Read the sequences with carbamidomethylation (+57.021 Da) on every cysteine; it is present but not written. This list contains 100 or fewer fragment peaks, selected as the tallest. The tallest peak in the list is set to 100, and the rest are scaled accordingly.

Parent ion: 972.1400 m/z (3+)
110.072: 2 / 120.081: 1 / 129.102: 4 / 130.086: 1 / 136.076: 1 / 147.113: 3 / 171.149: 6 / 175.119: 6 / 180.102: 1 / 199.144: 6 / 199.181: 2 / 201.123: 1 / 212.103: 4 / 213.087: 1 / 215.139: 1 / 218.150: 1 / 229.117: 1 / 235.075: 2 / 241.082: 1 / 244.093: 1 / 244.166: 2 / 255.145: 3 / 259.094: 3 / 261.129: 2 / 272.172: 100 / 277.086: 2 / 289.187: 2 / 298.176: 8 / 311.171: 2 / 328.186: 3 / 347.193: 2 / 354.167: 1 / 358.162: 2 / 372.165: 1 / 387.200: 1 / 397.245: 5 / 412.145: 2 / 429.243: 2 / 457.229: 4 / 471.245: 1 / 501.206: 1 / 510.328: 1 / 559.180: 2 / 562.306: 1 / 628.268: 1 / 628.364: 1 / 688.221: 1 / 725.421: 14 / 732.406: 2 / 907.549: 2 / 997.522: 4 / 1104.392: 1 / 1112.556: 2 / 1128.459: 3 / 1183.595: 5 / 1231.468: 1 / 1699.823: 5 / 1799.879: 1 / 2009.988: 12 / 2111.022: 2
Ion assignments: y1 +K 147.113 | y2 +A 218.150 | y3 +A 289.187 | y5 +CL 562.306 | y7 +GL 732.406 | y9 +HQ 997.522 | y10 +D 1112.556 | y11 +A 1183.595 | y16 1699.823 | y19 +PNV 2009.988 | y20 +T 2111.022 | b2 +VV 199.144 | b3 +E 328.186 | b4 +E 457.229 | y1-H2O 129.102 | y1-NH3 130.086 | y2-NH3 201.123 | a2 171.149 | int PNV 311.171 | int VEE 358.162 | int VEEI 471.245 | immonium H 110.072
Peptide call: VVEEIM(ox)STPNVSGCLVADHQGLCLAAK
Probability correct: 0.99
Could also be: none close
Precursor mass error: -1.8 ppm; Bonds covered: 14 of 26; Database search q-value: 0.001; Neutral mass: 2913.398 Da; Stretches of unproven order: I5-S7, P9-V11, S12-V16, H19-Q20, G21-L22, C23-L24

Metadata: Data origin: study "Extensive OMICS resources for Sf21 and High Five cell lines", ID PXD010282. Species in the dataset: Spodoptera frugiperda and Trichoplusia ni. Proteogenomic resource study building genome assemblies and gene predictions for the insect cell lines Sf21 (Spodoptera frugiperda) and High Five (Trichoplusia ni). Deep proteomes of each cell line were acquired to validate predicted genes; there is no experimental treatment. Recorded for this sample: strain: Sf21; material: cells; extract: tryptic peptides, high pH reversed-phase prefractionated; method: MaxQuant Andromeda peak list, HCD FTMS. Digestion: trypsin. The software merged each recognised isotope cluster into one peak at charge 1.